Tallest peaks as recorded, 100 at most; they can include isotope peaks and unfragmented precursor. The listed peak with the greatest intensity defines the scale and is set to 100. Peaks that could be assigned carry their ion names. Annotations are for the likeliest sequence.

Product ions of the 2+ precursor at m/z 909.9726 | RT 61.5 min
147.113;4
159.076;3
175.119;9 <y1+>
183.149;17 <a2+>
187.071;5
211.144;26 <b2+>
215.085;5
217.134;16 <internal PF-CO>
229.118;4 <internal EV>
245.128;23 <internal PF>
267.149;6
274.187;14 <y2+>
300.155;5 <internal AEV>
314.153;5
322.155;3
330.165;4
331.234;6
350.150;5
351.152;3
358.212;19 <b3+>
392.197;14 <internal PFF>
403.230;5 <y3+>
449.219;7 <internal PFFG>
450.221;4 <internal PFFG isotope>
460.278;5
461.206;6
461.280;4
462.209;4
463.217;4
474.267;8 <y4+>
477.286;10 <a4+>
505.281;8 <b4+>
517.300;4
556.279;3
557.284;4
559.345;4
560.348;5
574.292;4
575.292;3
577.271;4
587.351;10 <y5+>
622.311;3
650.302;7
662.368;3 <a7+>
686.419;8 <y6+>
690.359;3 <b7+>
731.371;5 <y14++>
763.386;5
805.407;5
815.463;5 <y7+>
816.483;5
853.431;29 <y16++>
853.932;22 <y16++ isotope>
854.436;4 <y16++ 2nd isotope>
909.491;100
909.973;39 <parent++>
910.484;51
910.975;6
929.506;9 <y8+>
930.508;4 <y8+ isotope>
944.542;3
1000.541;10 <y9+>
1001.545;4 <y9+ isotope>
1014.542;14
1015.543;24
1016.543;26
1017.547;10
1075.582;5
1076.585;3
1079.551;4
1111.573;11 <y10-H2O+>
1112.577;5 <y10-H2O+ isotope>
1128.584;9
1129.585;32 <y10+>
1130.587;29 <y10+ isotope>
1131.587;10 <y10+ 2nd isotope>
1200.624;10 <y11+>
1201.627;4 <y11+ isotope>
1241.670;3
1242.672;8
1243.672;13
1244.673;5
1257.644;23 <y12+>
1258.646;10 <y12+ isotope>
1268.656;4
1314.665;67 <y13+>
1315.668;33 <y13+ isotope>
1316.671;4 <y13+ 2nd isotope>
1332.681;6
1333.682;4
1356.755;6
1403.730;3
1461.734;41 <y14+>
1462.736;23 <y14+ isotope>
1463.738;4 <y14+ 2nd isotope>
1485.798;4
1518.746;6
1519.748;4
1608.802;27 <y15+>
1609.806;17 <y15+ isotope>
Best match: LPFFGGAT[+27.9949]ANEVLAEVR
Conf.: 90%
Calculated mass: 1817.9312 Da | Mass error: -0.3 ppm | Share of listed intensity explained: 61% | Cleavages seen: 16 of 16 | From protein: Ribulose bisphosphate carboxylase small subunit (cbbS, P54206) | Position in protein: 58-74 | Taxon: Synechocystis sp. | Measured neutral mass: 1817.931 Da

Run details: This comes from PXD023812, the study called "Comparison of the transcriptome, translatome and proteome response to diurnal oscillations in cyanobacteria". Sampled organism(s): Synechocystis sp. PCC 6803 substr. GT-I. The sample: strain: PCC 6803 substrain GT-I; material: cells; medium: BG-11; setting: turbidostat photobioreactor, artificial day-night light regime, 7% CO2. The enzyme used for digestion was trypsin. Data were collected with HCD fragmentation on Q Exactive HF.